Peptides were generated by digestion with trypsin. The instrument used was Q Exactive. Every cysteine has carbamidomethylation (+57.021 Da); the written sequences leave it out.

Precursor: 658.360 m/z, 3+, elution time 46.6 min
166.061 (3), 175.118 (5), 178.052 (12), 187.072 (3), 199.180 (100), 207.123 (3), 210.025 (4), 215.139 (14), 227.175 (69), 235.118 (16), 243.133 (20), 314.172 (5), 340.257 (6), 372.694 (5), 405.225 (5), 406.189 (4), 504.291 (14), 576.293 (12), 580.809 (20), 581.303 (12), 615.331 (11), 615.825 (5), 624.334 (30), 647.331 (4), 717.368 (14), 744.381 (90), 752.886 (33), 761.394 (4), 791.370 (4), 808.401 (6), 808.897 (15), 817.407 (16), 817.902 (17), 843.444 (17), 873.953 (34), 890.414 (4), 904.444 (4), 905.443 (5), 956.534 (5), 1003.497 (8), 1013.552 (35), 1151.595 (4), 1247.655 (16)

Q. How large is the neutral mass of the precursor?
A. That works out to 1972.058 Da: (m/z − 1.00728) × 3.

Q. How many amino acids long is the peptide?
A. A total of 19 residues.

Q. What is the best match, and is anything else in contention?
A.
#1 LLLEAGEPHGLVPAGLACR (0.99)

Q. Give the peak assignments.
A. 175.118 y1, 187.072 internal GE, 199.180 a2, 207.123 internal PH-CO, 215.139 internal LE-CO, 227.175 b2, 235.118 internal PH, 243.133 internal LE, 314.172 internal LEA, 340.257 b3, 372.694 y7^2+, 405.225 internal PHGL, 406.189 y3, 504.291 internal PHGLV, 576.293 y5, 615.825 y12-NH3^2+, 624.334 y12^2+, 647.331 y6, 717.368 y14^2+, 744.381 y7, 752.886 y15^2+, 808.401 y16-H2O^2+, 808.897 y16-NH3^2+, 817.407 y16^2+, 817.902 y16^2+ isotope, 843.444 y8, 873.953 y17^2+, 956.534 y9, 1013.552 y10, 1247.655 y12

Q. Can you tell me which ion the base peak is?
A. That peak, m/z 199.180, is a2: the first 2 residues (LL), charge 1+, minus CO.

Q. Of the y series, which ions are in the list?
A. y1, y3, y5, y6, y7, y8, y9, y10, y12, y14, y15, y16 and y17.